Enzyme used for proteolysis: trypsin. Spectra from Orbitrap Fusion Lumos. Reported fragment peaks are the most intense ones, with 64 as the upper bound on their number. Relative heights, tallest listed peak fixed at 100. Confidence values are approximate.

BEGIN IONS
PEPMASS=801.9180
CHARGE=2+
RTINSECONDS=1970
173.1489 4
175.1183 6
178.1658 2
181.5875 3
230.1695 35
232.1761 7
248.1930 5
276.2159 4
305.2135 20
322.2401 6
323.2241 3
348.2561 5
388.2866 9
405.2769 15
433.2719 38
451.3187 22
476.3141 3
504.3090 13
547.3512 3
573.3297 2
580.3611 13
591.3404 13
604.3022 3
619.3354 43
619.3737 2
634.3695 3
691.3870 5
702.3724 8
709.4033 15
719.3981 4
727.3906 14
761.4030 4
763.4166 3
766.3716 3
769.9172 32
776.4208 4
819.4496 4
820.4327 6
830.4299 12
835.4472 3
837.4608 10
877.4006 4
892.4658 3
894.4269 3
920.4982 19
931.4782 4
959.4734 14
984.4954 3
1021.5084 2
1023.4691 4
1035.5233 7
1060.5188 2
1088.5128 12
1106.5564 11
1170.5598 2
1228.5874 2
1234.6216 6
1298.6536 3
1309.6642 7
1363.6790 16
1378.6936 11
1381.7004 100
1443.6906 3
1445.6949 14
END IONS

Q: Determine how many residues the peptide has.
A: 8 amino acid residues.

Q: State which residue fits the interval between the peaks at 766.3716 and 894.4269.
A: The gap comes to 128.0553. The residue that fits is glutamine (Q), residue mass 128.0586.

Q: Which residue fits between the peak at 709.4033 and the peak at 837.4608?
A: The observed gap, 128.0575, agrees with the residue mass of glutamine (Q), 128.0586.

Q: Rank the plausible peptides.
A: [TMTpro]-QADM[Oxidation]QEEK[TMTpro]
Match probability: 99%
Other possibilities: none

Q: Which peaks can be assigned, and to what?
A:
305.2135,cleaved tag
405.2769,a1
433.2719,b1
451.3187,y1
476.3141,a2
504.3090,b2
580.3611,y2
591.3404,a3
619.3354,b3
691.3870,y3-H2O
702.3724,b4-CH4SO
709.4033,y3
766.3716,b4
769.9172,precursor-CH4SO 2+
819.4496,y4-H2O
820.4327,y4-NH3
830.4299,b5-CH4SO
837.4608,y4
877.4006,b5-NH3
894.4269,b5
920.4982,y5-CH4SO
959.4734,b6-CH4SO
984.4954,y5
1023.4691,b6
1035.5233,y6-CH4SO
1088.5128,b7-CH4SO
1106.5564,y7-CH4SO
1170.5598,y7

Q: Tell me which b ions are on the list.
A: b1, b2, b3, b4, b5 and b6.